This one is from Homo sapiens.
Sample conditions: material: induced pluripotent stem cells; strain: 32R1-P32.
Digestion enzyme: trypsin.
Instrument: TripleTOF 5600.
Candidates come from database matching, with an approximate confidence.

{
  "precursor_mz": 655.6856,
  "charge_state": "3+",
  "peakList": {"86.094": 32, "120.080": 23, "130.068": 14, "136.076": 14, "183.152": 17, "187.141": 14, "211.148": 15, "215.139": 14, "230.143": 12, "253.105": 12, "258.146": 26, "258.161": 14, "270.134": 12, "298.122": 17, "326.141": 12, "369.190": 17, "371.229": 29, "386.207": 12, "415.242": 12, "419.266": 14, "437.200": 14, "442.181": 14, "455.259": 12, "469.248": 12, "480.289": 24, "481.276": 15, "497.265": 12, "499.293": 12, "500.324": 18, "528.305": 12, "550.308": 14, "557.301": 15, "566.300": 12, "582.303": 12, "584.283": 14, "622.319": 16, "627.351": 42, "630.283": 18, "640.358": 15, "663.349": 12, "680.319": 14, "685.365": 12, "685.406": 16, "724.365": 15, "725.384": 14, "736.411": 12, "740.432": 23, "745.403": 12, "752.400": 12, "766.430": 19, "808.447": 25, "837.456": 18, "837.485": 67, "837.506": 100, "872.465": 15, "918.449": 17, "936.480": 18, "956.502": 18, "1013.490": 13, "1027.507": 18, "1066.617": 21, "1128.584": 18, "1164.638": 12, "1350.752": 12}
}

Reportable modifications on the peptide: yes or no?
The answer is no.

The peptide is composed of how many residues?
The peptide is 18 residues long.

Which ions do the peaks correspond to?
y(4) 480.289, y(5) +F 627.351, y(6) +L 740.432, y(7) +P 837.485, b(3) +SGL 258.146, b(4) +I 371.229, b(5) +Q 499.293, b(6) +W 685.365, b(9) +VDG 956.502, b(10) +A 1027.507, b(11) +T 1128.584, y(11)-H2O++ 582.303, y(13)-NH3++ 725.384, b(5)-H2O 481.276, b(7)-H2O 766.430, L/I immonium 86.094, F immonium 120.080, Y immonium 136.076

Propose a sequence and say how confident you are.
1. SGLIQWVDGATPLFGLYK (confidence 0.99)

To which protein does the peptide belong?
Serine/threonine-protein kinase SMG1 (SMG1, Q96Q15), residues 2202 to 2219.